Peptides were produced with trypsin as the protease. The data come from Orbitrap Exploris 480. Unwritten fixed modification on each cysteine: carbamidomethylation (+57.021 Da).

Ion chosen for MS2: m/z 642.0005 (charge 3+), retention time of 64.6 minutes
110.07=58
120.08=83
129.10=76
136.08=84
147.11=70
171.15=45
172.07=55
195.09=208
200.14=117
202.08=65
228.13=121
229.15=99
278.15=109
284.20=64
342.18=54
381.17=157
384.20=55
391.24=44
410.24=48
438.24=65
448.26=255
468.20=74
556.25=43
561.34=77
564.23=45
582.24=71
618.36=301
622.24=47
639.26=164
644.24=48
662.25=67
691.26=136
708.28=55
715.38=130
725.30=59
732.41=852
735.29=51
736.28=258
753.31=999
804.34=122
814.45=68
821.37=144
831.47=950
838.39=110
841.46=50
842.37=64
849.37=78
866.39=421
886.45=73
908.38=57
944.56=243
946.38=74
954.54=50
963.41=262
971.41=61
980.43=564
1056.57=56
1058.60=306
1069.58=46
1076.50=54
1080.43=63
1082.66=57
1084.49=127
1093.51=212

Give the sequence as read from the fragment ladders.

The precursor m/z of 642.0005 at charge 3+ translates to a neutral mass of 1922.980 Da.

y series from the C-terminal end, starting value H2O + H+ (19.018):
y1 147.11: +128.09 = K
y2 278.15: +131.04 = M
y3 391.24: +113.09 = L/I
y4 448.26: +57.02 = G
y5 561.34: +113.08 = L/I
y6 618.36: +57.02 = G
y7 732.41: +114.05 = N
y8 831.47: +99.06 = V
y9 944.56: +113.09 = L/I
y10 1058.60: +114.04 = N
Last y ion to whole peptide (MH+): 865.39 = an open gap

With a proton (1.007) as the starting point, the b ladder from the N-terminus reads:
b2 195.09: +194.08 = a gap, perhaps G + H
b3 381.17: +186.08 = W
b4 468.20: +87.03 = S
b5 582.24: +114.04 = N
b6 639.26: +57.02 = G
b7 753.31: +114.05 = N
b8 866.39: +113.08 = L/I
b9 980.43: +114.04 = N
b10 1093.51: +113.08 = L/I

From these steps alone: (194.08 Da)WSNGNLNLVNGLGLMK. L = Leu or Ile.

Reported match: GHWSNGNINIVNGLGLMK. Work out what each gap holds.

GH accounts for the 194.08 gap (calc. 194.080).
The whole peptide comes to 1922.979 Da, against 1922.980 measured.

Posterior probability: 0.99
Peak labels: 110.07 is imm(H) | 129.10 is y1-H2O | 147.11 is y1 | 172.07 is internal NG | 195.09 is b2 | 200.14 is internal NI-CO | 202.08 is internal SN | 228.13 is internal NI | 278.15 is y2 | 284.20 is internal LGL | 342.18 is internal NIN | 381.17 is b3 | 391.24 is y3 | 448.26 is y4 | 468.20 is b4 | 561.34 is y5 | 564.23 is b5-H2O | 582.24 is b5 | 618.36 is y6 | 622.24 is b6-NH3 | 639.26 is b6 | 715.38 is y7-NH3 | 732.41 is y7 | 735.29 is b7-H2O | 736.28 is b7-NH3 | 753.31 is b7 | 814.45 is y8-NH3 | 831.47 is y8 | 838.39 is a8 | 849.37 is b8-NH3 | 866.39 is b8 | 944.56 is y9 | 963.41 is b9-NH3 | 980.43 is b9 | 1058.60 is y10 | 1076.50 is b10-NH3 | 1093.51 is b10